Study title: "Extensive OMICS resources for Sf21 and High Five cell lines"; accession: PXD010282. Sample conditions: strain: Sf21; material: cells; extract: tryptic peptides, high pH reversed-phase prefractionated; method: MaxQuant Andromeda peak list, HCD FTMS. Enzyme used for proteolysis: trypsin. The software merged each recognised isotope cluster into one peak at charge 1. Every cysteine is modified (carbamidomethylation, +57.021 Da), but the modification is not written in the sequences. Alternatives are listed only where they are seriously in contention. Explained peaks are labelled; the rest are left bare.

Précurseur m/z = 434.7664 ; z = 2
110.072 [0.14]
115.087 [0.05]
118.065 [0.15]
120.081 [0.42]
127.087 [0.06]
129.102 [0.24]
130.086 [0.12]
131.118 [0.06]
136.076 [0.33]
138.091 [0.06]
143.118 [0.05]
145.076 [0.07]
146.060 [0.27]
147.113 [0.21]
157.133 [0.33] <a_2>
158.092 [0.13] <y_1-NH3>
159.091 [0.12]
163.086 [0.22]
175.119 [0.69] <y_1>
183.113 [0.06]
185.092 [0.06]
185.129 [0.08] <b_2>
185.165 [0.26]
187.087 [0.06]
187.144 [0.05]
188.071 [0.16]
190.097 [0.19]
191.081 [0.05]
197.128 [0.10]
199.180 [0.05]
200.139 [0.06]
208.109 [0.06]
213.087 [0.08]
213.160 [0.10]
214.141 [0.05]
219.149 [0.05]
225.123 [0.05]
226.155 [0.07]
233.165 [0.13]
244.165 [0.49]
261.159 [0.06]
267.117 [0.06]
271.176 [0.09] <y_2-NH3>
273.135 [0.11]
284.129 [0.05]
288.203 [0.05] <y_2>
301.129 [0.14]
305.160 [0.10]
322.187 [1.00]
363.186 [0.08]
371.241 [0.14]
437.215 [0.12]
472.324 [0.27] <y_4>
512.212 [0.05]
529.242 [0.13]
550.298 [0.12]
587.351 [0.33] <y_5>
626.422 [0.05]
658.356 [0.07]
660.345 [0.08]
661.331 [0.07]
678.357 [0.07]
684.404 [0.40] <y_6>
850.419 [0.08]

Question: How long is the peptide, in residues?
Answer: 8 amino acid residues.

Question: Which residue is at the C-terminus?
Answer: R (arginine).

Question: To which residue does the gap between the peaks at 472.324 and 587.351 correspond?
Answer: Observed difference: 115.027. Matching residue: aspartate (D). Residue mass: 115.027.

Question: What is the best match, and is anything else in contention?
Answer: ALPDALLR
Conf.: very strong
Alternative assignments: none close